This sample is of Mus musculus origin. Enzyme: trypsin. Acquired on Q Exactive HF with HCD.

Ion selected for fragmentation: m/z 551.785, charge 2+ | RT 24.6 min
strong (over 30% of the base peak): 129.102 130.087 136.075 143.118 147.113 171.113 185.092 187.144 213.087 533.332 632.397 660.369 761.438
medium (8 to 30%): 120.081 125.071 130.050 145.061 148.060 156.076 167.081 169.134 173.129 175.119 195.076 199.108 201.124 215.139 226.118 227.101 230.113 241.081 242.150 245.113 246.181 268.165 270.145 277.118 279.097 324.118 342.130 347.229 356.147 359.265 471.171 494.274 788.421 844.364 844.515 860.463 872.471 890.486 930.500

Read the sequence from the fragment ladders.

The uncharged mass of the precursor at m/z 551.785 (2+) is 1101.555 Da.

The y ions, taken from the C-terminus, build up from water plus a proton (19.018):
y1 147.113: +128.095 = K
y2 246.181: +99.068 = V
y3 347.229: +101.048 = T
y5 533.332: +186.103 = a gap that may be S + V (this step gives no order)
y6 632.397: +99.065 = V
y7 761.438: +129.041 = E
y8 890.486: +129.048 = E
Subtract the last y ion from the whole peptide (MH+): 212.08 = a gap that may be D + P (this step gives no order)

The b series is read from the N-terminus and starts from a proton (1.007):
b2 213.087: +212.080 = a gap that may be D + P (this step gives no order)
b3 342.130: +129.043 = E
b4 471.171: +129.041 = E

That gives <gap 212.080>EEV<gap 186.103>TVK; these steps do not settle the rest.

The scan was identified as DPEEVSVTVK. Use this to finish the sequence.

Gap 212.080 -> DP (212.080)
Gap 186.103 -> SV (186.100)
The whole peptide comes to 1101.555 Da, against 1101.555 measured.

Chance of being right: 99%
Assigned peaks:
y1-H2O	129.102
y1-NH3	130.087
y1	147.113
a2	185.092
b2-H2O	195.076
b2	213.087
y2	246.181
b3-H2O	324.118
b3	342.130
y3	347.229
int PEE	356.147
b4	471.171
y9++	494.274
y5	533.332
y6	632.397
y7	761.438
y8-H2O	872.471
y8	890.486